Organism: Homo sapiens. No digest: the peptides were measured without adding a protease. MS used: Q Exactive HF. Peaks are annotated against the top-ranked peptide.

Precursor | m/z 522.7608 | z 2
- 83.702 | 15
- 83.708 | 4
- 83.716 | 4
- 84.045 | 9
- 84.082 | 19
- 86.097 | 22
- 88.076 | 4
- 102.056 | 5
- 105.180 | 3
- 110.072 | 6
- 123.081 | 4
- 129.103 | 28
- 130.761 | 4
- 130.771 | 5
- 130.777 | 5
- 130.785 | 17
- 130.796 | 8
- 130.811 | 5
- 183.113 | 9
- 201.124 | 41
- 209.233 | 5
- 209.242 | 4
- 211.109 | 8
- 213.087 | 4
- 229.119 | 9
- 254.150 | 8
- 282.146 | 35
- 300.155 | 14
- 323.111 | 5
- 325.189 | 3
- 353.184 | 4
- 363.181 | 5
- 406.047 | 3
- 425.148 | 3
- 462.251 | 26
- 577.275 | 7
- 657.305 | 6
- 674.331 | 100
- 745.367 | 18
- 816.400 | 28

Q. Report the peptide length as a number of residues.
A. The peptide is 10 residues long.

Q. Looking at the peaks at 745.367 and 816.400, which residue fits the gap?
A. The residue matching the gap of 71.033 is alanine (A), residue mass 71.037.

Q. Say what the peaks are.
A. y3 at 363.18 | y4 at 462.25 | y5 at 577.28 | y6 at 674.33 | y7 at 745.37 | y8 at 816.40 | b2 at 229.12 | b3 at 300.16 | y6-NH3 at 657.31 | b2-H2O at 211.11 | b3-H2O at 282.15 | b4-H2O at 353.18 | a1 at 102.06 | a2 at 201.12 | int(PD) at 213.09 | imm. E-H2O at 84.05

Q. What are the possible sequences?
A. EVAAPDVGRM
Confidence in the match: 99%

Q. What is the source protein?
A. Flotillin-2 (FLOT2, Q14254), residues 136 to 145.

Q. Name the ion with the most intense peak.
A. m/z 674.331 is labelled y6, which refers to the last 6 residues (PDVGRM), charge 1+.

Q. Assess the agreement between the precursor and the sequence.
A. The mass error is +0.1 ppm, as the calculated m/z is 522.7608.